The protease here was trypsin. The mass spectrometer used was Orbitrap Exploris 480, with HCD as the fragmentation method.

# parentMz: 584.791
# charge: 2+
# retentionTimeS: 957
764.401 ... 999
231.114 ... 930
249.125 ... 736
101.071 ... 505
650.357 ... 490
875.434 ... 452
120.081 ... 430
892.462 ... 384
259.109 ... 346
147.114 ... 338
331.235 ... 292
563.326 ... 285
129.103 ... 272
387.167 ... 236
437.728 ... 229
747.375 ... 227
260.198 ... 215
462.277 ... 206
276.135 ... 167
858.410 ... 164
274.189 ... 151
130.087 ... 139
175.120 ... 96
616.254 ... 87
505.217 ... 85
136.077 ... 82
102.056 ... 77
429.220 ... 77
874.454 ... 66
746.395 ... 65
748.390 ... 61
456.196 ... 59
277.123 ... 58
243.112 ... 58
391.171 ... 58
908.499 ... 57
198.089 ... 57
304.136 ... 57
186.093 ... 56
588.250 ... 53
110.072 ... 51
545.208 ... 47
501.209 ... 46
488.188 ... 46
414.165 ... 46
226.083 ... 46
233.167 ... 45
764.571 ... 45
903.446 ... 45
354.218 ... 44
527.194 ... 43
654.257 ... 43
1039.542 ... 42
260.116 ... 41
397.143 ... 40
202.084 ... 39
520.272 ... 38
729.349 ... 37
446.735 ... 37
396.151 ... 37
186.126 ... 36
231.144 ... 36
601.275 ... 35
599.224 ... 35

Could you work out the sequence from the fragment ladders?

The neutral mass calculated from the precursor m/z 584.791 and charge 2+ is 1167.567 Da.

The y ions, taken from the C-terminus, build up from water plus a proton (19.018):
y1 147.114: +128.096 = K
y2 260.198: +113.084 = L/I
y3 331.235: +71.037 = A
y4 462.277: +131.042 = M
y5 563.326: +101.049 = T
y6 650.357: +87.031 = S
y7 764.401: +114.044 = N
y8 892.462: +128.061 = Q
What is left from the last y ion to MH+: 276.11 = perhaps E + F (order unknown)

Reading, N- to C-terminus: [276.11]QNSTMALK (unresolved stretches are given as masses). Each L may be isoleucine.

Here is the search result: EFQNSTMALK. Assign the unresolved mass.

276.11: EF, 276.111 by calculation
Its calculated mass is 1167.559 Da, and the precursor gives 1167.567.

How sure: 0.99
Annotation: 101.07: Imm-Q, 102.06: a(1), 120.08: Imm-F, 129.10: y(1)-H2O, 130.09: y(1)-NH3, 147.11: y(1), 202.08: internal NS, 243.11: internal QN, 249.13: a(2), 259.11: b(2)-H2O, 260.20: y(2), 276.14: internal FQ, 277.12: b(2), 304.14: internal TMA, 331.24: y(3), 387.17: b(3)-H2O, 437.73: y(8)-H2O 2+, 446.74: y(8) 2+, 462.28: y(4), 501.21: b(4)-H2O, 520.27: y(9) 2+, 563.33: y(5), 588.25: b(5)-H2O, 650.36: y(6), 746.40: y(7)-H2O, 747.38: y(7)-NH3, 764.40: y(7), 874.45: y(8)-H2O, 875.43: y(8)-NH3, 892.46: y(8)